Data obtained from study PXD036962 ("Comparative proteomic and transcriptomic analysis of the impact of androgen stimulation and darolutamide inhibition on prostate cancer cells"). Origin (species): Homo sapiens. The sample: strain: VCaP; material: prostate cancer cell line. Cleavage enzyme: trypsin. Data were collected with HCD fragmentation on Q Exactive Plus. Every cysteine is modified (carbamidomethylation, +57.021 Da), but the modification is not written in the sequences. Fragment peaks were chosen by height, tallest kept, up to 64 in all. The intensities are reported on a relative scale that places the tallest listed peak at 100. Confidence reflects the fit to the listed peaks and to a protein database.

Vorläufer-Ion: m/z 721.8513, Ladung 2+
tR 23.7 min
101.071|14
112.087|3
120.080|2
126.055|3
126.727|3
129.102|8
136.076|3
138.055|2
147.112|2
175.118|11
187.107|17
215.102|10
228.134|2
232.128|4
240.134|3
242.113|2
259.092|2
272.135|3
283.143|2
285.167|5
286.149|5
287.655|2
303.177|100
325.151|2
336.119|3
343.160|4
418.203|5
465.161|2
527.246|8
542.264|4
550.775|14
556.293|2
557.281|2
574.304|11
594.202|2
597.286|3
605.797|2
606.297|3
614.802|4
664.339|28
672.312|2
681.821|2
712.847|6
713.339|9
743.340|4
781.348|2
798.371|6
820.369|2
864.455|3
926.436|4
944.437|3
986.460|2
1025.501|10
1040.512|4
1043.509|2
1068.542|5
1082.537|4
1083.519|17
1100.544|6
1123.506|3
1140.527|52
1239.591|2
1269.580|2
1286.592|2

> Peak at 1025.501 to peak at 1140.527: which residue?
The match is aspartate (D): gap 115.026, residue mass 115.027.

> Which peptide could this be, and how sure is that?
DVQPGSVADRDQR (confident, 99%)

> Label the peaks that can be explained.
y2 303.177, b11 1140.527, y12++ 664.339, a2 187.107, y10-NH3 1083.519, y10++ 550.775, Q immonium 101.071, y1 175.118, y4 574.304, b10 1025.501, b2 215.102, p-NH3++ 713.339, int PGSVAD 527.246, y10 1100.544, p-H2O++ 712.847, y2-NH3 286.149, y2-H2O 285.167, y3 418.203, y11++ 614.802, y10-H2O 1082.537, y10-NH3++ 542.264, b3 343.160, y6-NH3 743.340, int DR 272.135, y11-NH3++ 606.297, b11-NH3 1123.506, R-NH3 immonium 112.087, y4-H2O 556.293, y4-NH3 557.281, y9-NH3 986.460, b3-H2O 325.151, y11-H2O++ 605.797, int VQ 228.134, int PGS 242.113

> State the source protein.
InaD-like protein (PATJ, Q8NI35), residues 166 to 178.

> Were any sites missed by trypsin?
Yes, 1; the enzyme did not cut after R10.

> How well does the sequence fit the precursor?
The deviation from the calculated m/z of 721.8528 is -2.0 ppm.

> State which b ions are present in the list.
b2, b3, b10 and b11.